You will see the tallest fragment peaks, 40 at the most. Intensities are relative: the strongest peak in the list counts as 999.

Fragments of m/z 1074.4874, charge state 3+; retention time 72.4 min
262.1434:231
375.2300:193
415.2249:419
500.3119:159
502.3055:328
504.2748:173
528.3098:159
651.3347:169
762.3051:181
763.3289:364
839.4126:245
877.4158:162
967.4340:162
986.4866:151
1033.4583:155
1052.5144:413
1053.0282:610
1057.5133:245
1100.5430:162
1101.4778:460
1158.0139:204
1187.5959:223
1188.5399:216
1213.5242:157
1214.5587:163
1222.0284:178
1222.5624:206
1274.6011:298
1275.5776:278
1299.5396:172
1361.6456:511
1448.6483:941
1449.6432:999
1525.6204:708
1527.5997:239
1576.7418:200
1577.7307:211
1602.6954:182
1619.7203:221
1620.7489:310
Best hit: GTDYENVQIHMGTIHPEFC[Carbamidomethyl]DEMDAGGLGK (prob. 90%)
Calculated mass: 3220.3900 Da | Explained intensity: 26% | Bond coverage: 8 of 28 | Organism: Homo sapiens | Precursor neutral mass: 3220.440 Da
Fragment assignments: 502.3055 -> y6, 877.4158 -> y9, 1299.5396 -> y12, 1525.6204 -> y14, 763.3289 -> y14++, 967.4340 -> y18++, 1101.4778 -> y20++, 1158.0139 -> y21++, 1222.0284 -> y22++, 1213.5242 -> y22-NH3++, 762.3051 -> b7-NH3

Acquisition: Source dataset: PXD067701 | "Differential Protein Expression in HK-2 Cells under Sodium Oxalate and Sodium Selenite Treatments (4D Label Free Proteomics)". The sample analysed here came from Homo sapiens. Sample details: strain: HK-2; material: cells. Proteins were digested with trypsin. Tandem mass spectra were obtained on Q Exactive by means of HCD fragmentation.